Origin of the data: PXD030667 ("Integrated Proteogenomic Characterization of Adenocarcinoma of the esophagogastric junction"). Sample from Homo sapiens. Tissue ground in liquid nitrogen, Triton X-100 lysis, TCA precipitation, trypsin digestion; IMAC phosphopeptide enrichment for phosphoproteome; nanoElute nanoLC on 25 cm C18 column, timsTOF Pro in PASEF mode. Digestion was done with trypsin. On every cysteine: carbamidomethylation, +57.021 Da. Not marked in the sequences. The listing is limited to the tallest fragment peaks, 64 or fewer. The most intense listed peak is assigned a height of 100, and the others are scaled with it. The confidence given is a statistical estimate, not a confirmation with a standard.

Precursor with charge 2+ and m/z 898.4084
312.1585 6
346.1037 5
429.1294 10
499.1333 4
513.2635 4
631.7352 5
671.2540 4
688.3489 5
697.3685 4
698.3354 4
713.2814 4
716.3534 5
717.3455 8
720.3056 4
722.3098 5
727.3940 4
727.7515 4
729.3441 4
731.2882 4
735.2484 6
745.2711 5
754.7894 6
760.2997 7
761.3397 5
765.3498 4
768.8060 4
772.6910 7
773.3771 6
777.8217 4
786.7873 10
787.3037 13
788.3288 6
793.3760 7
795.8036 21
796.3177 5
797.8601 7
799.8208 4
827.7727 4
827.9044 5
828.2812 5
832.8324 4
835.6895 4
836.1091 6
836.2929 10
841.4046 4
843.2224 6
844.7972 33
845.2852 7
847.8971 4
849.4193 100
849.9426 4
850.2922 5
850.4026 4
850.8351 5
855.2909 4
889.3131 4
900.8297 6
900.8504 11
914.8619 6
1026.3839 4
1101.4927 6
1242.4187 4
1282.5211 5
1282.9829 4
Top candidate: IKQEVES[Phospho]EEEKPDR
Reliability: 0.40
Close rivals: anything else 0.60
Assigned peaks: 727.3940: b6; 768.8060: y12-H2O(2+); 773.3771: y6; 777.8217: y12(2+); 849.4193: parent-H3PO4(2+)